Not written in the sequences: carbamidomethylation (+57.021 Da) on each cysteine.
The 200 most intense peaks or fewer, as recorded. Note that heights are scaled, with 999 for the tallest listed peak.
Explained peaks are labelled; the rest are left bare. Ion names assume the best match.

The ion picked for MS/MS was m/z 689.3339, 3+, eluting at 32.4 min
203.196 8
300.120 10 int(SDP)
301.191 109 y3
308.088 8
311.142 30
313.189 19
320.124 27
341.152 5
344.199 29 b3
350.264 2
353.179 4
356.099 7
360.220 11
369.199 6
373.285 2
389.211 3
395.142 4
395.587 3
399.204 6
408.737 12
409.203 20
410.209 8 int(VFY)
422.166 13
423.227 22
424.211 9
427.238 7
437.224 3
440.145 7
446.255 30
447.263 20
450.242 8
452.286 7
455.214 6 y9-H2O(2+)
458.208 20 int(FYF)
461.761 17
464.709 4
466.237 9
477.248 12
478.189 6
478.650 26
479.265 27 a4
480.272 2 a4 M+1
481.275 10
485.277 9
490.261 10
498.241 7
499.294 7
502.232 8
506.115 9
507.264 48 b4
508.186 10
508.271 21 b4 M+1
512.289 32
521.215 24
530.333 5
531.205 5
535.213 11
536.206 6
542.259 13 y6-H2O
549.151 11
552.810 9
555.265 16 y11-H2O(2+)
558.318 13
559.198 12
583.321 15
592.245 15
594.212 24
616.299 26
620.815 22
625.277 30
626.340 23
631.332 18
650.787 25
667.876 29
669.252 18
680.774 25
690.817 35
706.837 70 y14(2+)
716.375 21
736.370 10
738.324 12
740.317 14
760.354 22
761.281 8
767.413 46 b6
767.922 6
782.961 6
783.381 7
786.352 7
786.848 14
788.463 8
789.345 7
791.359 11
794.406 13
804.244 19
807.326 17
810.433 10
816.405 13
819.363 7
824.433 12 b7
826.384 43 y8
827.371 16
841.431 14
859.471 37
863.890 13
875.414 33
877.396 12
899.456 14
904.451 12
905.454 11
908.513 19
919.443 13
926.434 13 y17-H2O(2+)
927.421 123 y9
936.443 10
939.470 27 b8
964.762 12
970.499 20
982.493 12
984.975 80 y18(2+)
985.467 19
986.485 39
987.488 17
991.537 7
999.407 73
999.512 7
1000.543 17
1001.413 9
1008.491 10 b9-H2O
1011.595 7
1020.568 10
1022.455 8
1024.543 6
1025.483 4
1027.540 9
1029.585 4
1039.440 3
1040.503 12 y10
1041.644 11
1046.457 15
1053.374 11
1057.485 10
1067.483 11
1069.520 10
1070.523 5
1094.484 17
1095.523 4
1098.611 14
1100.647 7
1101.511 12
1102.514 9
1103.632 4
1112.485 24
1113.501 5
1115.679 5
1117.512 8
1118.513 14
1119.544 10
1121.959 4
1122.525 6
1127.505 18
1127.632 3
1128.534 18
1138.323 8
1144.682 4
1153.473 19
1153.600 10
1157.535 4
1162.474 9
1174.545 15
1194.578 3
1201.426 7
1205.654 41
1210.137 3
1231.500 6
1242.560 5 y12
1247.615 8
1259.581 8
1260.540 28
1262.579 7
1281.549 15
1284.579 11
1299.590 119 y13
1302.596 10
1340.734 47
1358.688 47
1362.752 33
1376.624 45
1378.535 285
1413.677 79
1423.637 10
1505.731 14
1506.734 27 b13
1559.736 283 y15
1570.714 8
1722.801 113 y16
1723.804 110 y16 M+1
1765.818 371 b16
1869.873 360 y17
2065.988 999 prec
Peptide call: PVFYFIGDSITEHGSDPGK
ID confidence: 0.99
Close rivals: none close
Elemental formula: C95H136N22O30; Monoisotopic mass: 2064.9793 Da; Matched intensity: 54%; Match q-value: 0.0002; Stretches of unproven order: E12-H13, G14-D16, P17-K19

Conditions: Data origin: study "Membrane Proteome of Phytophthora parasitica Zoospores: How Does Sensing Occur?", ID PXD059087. The origin of the sample is Phytophthora nicotianae. Sample details: material: zoospore flagella membrane fraction; time: zoospore stage; medium: V8 liquid medium, then 2% water agar for 7 days, zoospores released in water; extract: membrane-enriched (Mem-PER), SDS-PAGE gel band in-gel tryptic digest. The digesting enzyme was trypsin. For these measurements the instrument was timsTOF Pro.